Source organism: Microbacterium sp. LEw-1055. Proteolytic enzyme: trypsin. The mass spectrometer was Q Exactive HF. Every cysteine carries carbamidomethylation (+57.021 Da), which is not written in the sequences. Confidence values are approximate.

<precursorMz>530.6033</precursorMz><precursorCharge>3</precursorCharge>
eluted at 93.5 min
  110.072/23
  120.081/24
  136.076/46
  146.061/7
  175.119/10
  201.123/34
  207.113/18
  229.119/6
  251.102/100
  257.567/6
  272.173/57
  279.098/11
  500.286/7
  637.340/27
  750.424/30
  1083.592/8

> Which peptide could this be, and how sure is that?
DYDLSFVLHVEPR
Chance of being right: 99%

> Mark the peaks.
251.102: a2
272.173: y2
136.076: immonium Y
201.123: int(LS)
750.424: y6
637.340: y5
120.081: immonium F
110.072: immonium H
279.098: b2
175.119: y1
1083.592: y9
500.286: y4
229.119: int(DL)